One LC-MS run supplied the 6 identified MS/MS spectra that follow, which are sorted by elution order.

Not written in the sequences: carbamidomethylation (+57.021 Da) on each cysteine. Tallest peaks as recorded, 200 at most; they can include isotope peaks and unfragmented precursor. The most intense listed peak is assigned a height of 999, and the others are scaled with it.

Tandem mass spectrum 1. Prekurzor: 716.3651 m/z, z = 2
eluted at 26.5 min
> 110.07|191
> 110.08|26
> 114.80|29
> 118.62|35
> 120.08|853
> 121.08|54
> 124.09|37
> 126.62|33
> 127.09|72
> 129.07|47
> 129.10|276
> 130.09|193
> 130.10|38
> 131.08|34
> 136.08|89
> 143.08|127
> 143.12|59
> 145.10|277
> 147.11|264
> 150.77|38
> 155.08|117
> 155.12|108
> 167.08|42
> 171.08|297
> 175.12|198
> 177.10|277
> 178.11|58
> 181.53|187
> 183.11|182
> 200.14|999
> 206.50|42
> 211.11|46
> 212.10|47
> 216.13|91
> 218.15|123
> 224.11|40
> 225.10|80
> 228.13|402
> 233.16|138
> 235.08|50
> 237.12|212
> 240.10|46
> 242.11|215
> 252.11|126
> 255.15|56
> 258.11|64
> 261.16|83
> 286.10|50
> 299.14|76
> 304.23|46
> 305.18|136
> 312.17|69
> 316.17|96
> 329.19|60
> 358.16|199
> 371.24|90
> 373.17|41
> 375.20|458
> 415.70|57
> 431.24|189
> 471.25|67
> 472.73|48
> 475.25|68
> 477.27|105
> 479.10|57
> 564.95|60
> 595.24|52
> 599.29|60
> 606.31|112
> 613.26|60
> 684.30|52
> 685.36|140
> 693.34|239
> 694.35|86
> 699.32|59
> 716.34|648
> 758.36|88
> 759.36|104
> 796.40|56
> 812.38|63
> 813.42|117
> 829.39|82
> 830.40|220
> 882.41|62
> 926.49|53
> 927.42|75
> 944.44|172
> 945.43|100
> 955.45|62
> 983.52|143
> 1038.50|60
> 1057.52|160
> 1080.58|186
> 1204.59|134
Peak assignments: imm(H) at 110.07 | imm(F) at 120.08 | imm(F) isotope at 121.08 | y1-H2O at 129.10 | y1-NH3 at 130.09 | y1 at 147.11 | a2 at 200.14 | b2-NH3 at 211.11 | y2 at 218.15 | HS internal at 225.10 | b2 at 228.13 | LF-CO internal at 233.16 | NH internal at 252.11 | LF internal at 261.16 | y3 at 305.18 | b3 at 375.20 | y8^2 at 415.70 | y9^2 at 472.73 | y5 at 477.27 | b11-NH3^2 at 599.29 | y6 at 606.31 | y7 at 693.34 | y8-H2O at 812.38 | y8 at 830.40 | y9-NH3 at 927.42 | y9 at 944.44 | b8 at 955.45 | b9-H2O at 1038.50 | y10 at 1057.52 | y11 at 1204.59
Putative IDs:
1) NLFLNHSETASAK [99%]

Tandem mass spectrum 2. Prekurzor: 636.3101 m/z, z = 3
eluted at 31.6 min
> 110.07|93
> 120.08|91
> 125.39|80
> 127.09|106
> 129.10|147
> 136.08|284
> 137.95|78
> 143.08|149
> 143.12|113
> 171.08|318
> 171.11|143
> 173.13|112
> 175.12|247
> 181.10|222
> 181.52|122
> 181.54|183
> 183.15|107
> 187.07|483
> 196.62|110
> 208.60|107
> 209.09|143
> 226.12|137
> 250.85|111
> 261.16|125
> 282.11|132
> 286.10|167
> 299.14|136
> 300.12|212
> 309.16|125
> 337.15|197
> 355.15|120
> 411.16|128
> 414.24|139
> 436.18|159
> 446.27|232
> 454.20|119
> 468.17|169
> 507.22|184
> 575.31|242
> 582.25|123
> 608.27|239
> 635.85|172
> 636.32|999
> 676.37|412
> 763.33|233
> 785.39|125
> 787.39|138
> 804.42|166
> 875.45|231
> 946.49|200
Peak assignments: imm(Y) at 136.08 | y1 at 175.12 | b2-H2O at 209.09 | y4 at 446.27 | b5-H2O at 454.20 | y5 at 575.31 | b7-H2O at 582.25 | y6 at 676.37 | b8 at 763.33 | y7-NH3 at 787.39 | y7 at 804.42 | y8 at 875.45 | y9 at 946.49
Putative IDs:
1) EPSGTAGYPTAAQTEALSR [90%]

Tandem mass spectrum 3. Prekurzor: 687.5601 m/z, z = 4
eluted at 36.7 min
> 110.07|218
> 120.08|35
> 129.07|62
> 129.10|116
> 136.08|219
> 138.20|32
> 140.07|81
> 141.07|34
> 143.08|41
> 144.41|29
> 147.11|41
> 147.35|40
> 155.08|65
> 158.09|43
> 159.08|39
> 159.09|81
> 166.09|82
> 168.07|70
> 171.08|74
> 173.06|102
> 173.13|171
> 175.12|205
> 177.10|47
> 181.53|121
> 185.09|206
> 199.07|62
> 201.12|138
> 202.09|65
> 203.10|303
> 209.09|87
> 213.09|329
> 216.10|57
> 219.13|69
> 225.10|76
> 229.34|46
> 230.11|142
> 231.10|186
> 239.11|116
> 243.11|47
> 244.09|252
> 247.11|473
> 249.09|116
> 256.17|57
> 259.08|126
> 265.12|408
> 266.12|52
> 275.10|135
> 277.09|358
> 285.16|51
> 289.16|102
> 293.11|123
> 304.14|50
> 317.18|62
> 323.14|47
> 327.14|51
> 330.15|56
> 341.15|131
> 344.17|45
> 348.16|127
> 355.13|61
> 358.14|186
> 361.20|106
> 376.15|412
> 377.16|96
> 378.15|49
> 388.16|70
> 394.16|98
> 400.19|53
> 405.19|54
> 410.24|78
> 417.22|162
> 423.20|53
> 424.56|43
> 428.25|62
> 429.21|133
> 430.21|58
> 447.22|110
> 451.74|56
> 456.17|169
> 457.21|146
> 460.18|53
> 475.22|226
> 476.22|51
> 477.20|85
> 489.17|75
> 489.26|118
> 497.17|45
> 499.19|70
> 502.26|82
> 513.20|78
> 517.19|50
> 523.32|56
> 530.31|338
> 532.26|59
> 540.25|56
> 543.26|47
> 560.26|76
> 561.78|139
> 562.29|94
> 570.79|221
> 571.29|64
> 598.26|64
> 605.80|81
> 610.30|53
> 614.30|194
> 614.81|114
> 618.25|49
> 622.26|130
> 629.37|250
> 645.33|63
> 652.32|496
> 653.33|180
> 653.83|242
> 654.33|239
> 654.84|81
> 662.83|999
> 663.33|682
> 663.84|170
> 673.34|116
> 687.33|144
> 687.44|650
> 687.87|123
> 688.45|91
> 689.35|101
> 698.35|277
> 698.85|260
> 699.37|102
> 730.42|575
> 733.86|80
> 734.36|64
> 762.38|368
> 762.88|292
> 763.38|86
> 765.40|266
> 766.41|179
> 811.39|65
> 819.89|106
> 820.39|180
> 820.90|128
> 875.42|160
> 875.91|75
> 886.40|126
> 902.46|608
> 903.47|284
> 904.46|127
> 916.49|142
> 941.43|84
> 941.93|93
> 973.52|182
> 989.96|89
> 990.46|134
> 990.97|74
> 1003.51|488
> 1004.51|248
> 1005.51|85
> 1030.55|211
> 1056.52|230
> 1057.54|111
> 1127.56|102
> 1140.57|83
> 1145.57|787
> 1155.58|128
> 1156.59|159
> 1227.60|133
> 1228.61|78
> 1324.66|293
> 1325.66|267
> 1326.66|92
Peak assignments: imm(H) at 110.07 | GA internal at 129.07 | imm(Y) at 136.08 | AA internal at 143.08 | y1-NH3 at 158.09 | imm(W) at 159.09 | DG internal at 173.06 | TV-CO internal at 173.13 | y1 at 175.12 | PS internal at 185.09 | TV internal at 201.12 | PD internal at 213.09 | DQ-CO internal at 216.10 | SH internal at 225.10 | HT internal at 239.11 | DQ internal at 244.09 | M(+15.99)E-CO internal at 249.09 | M(+15.99)E-H2O internal at 259.08 | a2 at 265.12 | a2 isotope at 266.12 | b2-H2O at 275.10 | M(+15.99)E internal at 277.09 | b2 at 293.11 | TVM(+15.99)-H2O internal at 330.15 | PDQ internal at 341.15 | y2-NH3 at 344.17 | TVM(+15.99) internal at 348.16 | y2 at 361.20 | b3-H2O at 376.15 | b3-H2O isotope at 377.16 | b3 at 394.16 | PSHT internal at 423.20 | y6^2 at 451.74 | PDQD internal at 456.17 | b4-H2O at 475.22 | TVM(+15.99)E internal at 477.20 | y3 at 489.26 | y7^2 at 502.26 | PDQDG internal at 513.20 | PSHTH internal at 560.26 | y8-H2O^2 at 561.78 | y8-H2O^2 isotope at 562.29 | y8^2 at 570.79 | y8^2 isotope at 571.29 | y9^2 at 614.30 | y9^2 isotope at 614.81 | y4 at 652.32 | y4 isotope at 653.33 | y10-H2O^2 at 653.83 | y10-H2O^2 isotope at 654.33 | y10^2 at 662.83 | y10^2 isotope at 663.33 | y10^2 2nd isotope at 663.84 | PSHTHI internal at 673.34 | y11-H2O^2 at 689.35 | y11^2 at 698.35 | y11^2 isotope at 698.85 | y12^2 at 733.86 | y12^2 isotope at 734.36 | y13^2 at 762.38 | y13^2 isotope at 762.88 | y13^2 2nd isotope at 763.38 | y5 at 765.40 | y5 isotope at 766.41 | y14^2 at 819.89 | y14^2 isotope at 820.39 | y14^2 2nd isotope at 820.90 | y15-NH3^2 at 875.42 | y15-NH3^2 isotope at 875.91 | y6 at 902.46 | y6 isotope at 903.47 | y6 2nd isotope at 904.46 | y16^2 at 941.43 | y16^2 isotope at 941.93 | y17^2 at 989.96 | y17^2 isotope at 990.46 | y17^2 2nd isotope at 990.97 | y7 at 1003.51 | y7 isotope at 1004.51 | y7 2nd isotope at 1005.51 | y8 at 1140.57 | y9 at 1227.60 | y9 isotope at 1228.61 | y10 at 1324.66 | y10 isotope at 1325.66 | y10 2nd isotope at 1326.66
Putative IDs:
1) EYTVM(+15.99)EPDQDGAAPSHTHIYQWR [99%]

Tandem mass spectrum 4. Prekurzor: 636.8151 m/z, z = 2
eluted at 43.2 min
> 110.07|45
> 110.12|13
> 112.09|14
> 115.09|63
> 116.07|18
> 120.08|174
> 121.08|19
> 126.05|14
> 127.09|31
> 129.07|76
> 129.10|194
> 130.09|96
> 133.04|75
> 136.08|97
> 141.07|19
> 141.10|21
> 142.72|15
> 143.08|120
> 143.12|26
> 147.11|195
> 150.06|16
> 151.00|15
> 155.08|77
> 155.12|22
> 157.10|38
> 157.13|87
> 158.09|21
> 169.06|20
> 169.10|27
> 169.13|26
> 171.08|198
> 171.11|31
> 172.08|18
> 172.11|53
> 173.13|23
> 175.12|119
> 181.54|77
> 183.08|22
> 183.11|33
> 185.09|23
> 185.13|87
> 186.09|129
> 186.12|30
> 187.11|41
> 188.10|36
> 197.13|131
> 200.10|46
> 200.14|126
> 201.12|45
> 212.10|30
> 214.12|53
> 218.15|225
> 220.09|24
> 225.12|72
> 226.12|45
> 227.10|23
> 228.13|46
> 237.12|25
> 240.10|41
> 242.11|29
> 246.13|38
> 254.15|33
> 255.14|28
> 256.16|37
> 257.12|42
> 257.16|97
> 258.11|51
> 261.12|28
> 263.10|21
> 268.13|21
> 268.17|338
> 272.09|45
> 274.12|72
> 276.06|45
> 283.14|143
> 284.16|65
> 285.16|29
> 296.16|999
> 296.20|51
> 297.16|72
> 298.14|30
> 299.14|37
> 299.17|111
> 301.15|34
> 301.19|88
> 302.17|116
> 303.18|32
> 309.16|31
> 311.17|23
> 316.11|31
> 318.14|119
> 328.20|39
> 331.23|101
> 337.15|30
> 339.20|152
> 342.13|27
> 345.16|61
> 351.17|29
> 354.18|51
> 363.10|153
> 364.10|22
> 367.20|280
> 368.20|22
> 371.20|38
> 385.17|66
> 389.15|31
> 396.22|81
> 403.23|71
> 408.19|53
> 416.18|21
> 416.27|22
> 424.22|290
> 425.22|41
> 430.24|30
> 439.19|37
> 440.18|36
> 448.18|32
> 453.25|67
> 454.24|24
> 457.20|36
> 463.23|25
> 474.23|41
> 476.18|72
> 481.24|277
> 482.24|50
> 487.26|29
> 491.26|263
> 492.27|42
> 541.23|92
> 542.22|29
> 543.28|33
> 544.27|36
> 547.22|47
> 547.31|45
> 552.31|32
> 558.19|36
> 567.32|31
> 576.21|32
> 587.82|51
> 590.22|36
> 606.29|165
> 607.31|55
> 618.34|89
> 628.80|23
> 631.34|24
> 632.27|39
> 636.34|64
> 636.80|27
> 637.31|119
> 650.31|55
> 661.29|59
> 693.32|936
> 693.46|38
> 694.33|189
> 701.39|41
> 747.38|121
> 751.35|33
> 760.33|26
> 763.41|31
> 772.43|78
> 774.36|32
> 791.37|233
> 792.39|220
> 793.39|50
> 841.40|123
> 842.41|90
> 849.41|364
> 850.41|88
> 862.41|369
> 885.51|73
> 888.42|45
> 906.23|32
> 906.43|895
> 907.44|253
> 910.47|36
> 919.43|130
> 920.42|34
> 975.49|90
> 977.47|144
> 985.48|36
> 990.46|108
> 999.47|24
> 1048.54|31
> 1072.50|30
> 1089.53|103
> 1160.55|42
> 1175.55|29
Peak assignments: AA-CO internal at 115.09 | AG internal at 129.07 | y1-H2O at 129.10 | y1-NH3 at 130.09 | imm(C(cam)) at 133.04 | AA internal at 143.08 | y1 at 147.11 | GV internal at 157.10 | VS-H2O internal at 169.10 | AGG internal at 186.09 | VS internal at 187.11 | a2 at 197.13 | AAG internal at 200.10 | y2-H2O at 200.14 | y2-NH3 at 201.12 | GGV internal at 214.12 | y2 at 218.15 | b2 at 225.12 | CL-CO internal at 246.13 | LAA internal at 256.16 | AAGG internal at 257.12 | a3 at 268.17 | CL internal at 274.12 | DC internal at 276.06 | AGGV internal at 285.16 | b3 at 296.16 | b3 isotope at 297.16 | GGVS internal at 301.15 | y3 at 331.23 | a4 at 339.20 | CLA internal at 345.16 | SDC internal at 363.10 | SDC internal isotope at 364.10 | b4 at 367.20 | b4 isotope at 368.20 | DCL internal at 389.15 | a5 at 396.22 | b5 at 424.22 | a6 at 453.25 | b6-H2O at 463.23 | y4-NH3 at 474.23 | SDCL internal at 476.18 | b6 at 481.24 | b6 isotope at 482.24 | y4 at 491.26 | y4 isotope at 492.27 | y5 at 606.29 | b8-NH3 at 650.31 | y6 at 693.32 | y6 isotope at 694.33 | y7 at 792.39 | y7 isotope at 793.39 | y8 at 849.41 | y8 isotope at 850.41 | y9-H2O at 888.42 | y9 at 906.43 | y9 isotope at 907.44 | y10 at 977.47
Putative IDs:
1) (-17.03)-QLAAGGVSDCLAK [99%]
Probably mixed in: LANIDEAMLQR (2+), giving y1 at 175.12 | b2 at 185.13 | b3 at 299.17 | y2 at 303.18 | y4 at 547.31 | y5 at 618.34 | y6 at 747.38 | y7 at 862.41 | y8 at 975.49 | y9 at 1089.53

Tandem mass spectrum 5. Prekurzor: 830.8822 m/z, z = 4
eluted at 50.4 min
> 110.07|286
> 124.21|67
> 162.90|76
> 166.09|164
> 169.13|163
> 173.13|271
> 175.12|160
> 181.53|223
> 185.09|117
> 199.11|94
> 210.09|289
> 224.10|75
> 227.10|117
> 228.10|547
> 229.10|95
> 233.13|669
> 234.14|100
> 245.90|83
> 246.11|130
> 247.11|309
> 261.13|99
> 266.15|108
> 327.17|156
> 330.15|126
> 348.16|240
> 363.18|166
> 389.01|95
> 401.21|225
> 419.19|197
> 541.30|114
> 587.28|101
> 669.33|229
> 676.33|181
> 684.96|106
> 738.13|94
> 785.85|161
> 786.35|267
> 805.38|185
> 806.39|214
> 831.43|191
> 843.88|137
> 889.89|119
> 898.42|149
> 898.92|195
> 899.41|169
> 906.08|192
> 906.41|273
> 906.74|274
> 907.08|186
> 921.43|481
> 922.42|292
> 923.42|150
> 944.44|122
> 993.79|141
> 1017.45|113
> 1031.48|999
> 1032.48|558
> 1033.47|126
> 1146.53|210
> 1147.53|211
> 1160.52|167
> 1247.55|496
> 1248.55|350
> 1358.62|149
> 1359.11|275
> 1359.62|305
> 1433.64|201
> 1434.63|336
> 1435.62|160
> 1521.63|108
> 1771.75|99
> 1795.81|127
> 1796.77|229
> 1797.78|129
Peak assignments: imm(H) at 110.07 | y1 at 175.12 | b3-H2O at 228.10 | b3-H2O isotope at 229.10 | b3 at 246.11 | b4-H2O at 327.17 | TVM(+15.99)-H2O internal at 330.15 | TVM(+15.99) internal at 348.16 | PQH internal at 363.18 | y3 at 401.21 | PSYA internal at 419.19 | b6-CH4SO at 541.30 | b6-H2O at 587.28 | PSYALH internal at 669.33 | y5 at 676.33 | y12^2 at 785.85 | y12^2 isotope at 786.35 | y6 at 805.38 | y14-NH3^2 at 889.89 | y14^2 at 898.42 | y14^2 isotope at 898.92 | y14^2 2nd isotope at 899.41 | y22^3 at 906.08 | y22^3 isotope at 906.41 | y22^3 2nd isotope at 906.74 | y22^3 3rd isotope at 907.08 | b17^2 at 944.44 | y8 at 1031.48 | y8 isotope at 1032.48 | y9 at 1160.52 | y10 at 1247.55 | y10 isotope at 1248.55 | y22^2 at 1358.62 | y11 at 1433.64 | y11 isotope at 1434.63 | y14 at 1795.81
Putative IDs:
1) GSTVM(+15.99)IPSYALHHDPQHWSEPEEFQPER [90%]

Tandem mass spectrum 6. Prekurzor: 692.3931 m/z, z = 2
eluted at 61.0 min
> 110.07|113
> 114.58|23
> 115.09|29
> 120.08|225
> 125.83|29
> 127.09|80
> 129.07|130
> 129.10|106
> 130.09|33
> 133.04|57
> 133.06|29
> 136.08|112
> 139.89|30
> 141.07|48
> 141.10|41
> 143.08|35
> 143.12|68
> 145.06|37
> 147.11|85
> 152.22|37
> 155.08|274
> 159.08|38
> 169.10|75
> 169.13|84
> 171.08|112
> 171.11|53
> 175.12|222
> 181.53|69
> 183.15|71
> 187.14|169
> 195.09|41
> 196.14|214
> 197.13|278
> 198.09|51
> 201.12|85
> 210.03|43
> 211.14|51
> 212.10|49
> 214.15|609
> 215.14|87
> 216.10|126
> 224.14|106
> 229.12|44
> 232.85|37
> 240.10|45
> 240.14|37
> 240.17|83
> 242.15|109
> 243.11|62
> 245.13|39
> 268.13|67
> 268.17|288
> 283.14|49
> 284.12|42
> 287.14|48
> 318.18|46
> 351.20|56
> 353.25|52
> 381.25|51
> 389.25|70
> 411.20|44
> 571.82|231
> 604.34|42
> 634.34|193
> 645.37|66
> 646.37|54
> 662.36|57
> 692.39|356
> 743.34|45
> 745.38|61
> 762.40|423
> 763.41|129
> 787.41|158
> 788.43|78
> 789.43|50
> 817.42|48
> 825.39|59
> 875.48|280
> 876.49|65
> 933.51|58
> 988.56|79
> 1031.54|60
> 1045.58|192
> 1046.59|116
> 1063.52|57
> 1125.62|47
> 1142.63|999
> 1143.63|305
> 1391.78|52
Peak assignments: PG-CO internal at 127.09 | GL-CO internal at 143.12 | PG internal at 155.08 | GL internal at 171.11 | y1 at 175.12 | IP-CO internal at 183.15 | TI-CO internal at 187.14 | TI-H2O internal at 197.13 | IP internal at 211.14 | a2 at 214.15 | TI internal at 215.14 | b2-H2O at 224.14 | b2 at 242.15 | QN internal at 243.11 | IPG internal at 268.17 | IPGL internal at 381.25 | y3 at 389.25 | y10^2 at 571.82 | y5 at 634.34 | parent^2 at 692.39 | y6 at 762.40 | y6 isotope at 763.41 | y7 at 875.48 | y7 isotope at 876.49 | y8 at 988.56 | y9 at 1045.58 | y9 isotope at 1046.59 | y10-NH3 at 1125.62 | y10 at 1142.63 | y10 isotope at 1143.63
Putative IDs:
1) QIPGLIQNMTIR [99%]

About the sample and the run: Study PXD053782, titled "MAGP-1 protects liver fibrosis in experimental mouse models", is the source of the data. This one is from Mus musculus. The study asks how loss of the microfibril protein MFAP-2 affects the extracellular matrix in fibrotic mouse liver. Livers from Mfap2 knockout mice and wild-type littermates, both given carbon tetrachloride (CCl4) for 8 weeks, were decellularized, and the insoluble matrisome of the scaffolds was compared by label-free proteomics. Conditions of this sample: material: liver extracellular matrix scaffold; genotype: wild type (Mfap2+/+ littermate); treatment: carbon tetrachloride (CCl4) injection; time: 8 weeks of CCl4; extract: decellularized insoluble matrix, in-solution digest. Digestion: trypsin. The spectra come from LTQ Orbitrap Elite, and fragmentation was by HCD.